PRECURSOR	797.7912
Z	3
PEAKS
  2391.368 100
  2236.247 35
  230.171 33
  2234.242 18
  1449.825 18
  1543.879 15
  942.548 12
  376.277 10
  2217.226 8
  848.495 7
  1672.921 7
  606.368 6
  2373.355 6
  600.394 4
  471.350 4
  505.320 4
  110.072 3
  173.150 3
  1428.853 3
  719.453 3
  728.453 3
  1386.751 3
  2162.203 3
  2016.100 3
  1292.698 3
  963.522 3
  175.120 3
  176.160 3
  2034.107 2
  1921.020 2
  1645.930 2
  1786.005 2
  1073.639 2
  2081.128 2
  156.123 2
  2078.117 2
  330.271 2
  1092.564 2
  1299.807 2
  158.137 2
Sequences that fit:
1) K(tmt)IEQVDK(tmt)EDEITEK(tmt) (0.85)
2) (tmt)-KIEQVDK(tmt)EDEITEK(tmt) (0.15)
PTMs: a TMT 6/10/11-plex tag on K1, a TMT 6/10/11-plex tag on K7 and a TMT 6/10/11-plex tag on K14 | Molecular formula: C96[13C]12H182N21[15N]3O35 | Calculated mass: 2390.3513 Da | Matched intensity: 71% | Protein: Nucleolar protein 58 (NOP58, Q9Y2X3) | Protein's organism: Homo sapiens | Precursor neutral mass: 2390.352 Da | Order not fixed by the main ion series: V5-D6
Explained peaks under the best match:
y1: 376.277
y2: 505.320
y3: 606.368
y4: 719.453
y5: 848.495
y6: 963.522
y7: 1092.564
y8: 1449.825
y12: 1921.020
y13: 2034.107
b2: 471.350
b3: 600.394
b4: 728.453
b6: 942.548
b7: 1299.807
b8: 1428.853
b9: 1543.879
b10: 1672.921
b11: 1786.005
b13: 2016.100
a1: 330.271
parent: 2391.368
cleaved tag: 230.171

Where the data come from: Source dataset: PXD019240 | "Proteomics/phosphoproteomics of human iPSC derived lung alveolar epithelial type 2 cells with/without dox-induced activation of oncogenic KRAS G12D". The biological material was derived from Homo sapiens. Protein digestion was performed with trypsin. The peptides were measured on Q Exactive HF-X. Fragments with a clear isotope pattern were recalculated as singly charged ions.